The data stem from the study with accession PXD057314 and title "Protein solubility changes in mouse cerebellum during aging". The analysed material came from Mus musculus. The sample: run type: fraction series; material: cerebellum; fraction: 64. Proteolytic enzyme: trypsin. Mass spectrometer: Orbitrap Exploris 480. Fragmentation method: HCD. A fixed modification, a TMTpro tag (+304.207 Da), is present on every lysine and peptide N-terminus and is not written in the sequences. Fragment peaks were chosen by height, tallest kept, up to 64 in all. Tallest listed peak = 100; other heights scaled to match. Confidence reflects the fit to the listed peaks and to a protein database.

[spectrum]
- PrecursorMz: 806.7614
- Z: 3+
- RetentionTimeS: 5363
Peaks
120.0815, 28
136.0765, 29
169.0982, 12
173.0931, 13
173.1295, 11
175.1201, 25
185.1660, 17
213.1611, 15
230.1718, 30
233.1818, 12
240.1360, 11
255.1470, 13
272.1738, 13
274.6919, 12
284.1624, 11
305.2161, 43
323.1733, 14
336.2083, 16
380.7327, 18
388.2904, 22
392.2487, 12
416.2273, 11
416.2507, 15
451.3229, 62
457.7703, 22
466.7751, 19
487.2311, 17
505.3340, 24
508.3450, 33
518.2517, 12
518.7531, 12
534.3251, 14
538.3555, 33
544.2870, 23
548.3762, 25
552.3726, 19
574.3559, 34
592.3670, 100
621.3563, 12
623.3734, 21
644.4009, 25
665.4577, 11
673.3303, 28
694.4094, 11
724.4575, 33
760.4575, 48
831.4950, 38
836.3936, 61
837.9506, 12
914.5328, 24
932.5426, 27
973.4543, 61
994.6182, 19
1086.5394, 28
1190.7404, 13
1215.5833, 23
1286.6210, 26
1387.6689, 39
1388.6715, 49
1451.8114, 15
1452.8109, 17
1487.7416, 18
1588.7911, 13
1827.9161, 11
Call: SLSPAATVTAELHYEQGSPR
Reliability: confident
Calculated mass: 2417.2511 Da
Error: +4.6 ppm
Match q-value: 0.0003
Protein match: Phospholipid transfer protein C2CD2L (C2cd2l, Q80X80)
Residues: 394-413
Taxon: Mus musculus
Measured neutral mass: 2417.262 Da
Stretches of unproven order: P4-A5, G17-S18
Marked peaks:
ion	m/z
imm Y	136.0765
int PA	169.0982
int AT	173.0931
y1	175.1201
int PAA	240.1360
y2-NH3	255.1470
y2	272.1738
intact tag	305.2161
b1	392.2487
y4	416.2273
y8++	487.2311
b2	505.3340
y5	544.2870
b3-H2O	574.3559
b3	592.3670
y6	673.3303
b5	760.4575
b6	831.4950
y7	836.3936
b7-H2O	914.5328
b7	932.5426
y8	973.4543
y9	1086.5394
y10	1215.5833
y11	1286.6210
y12	1387.6689
y12 M+1	1388.6715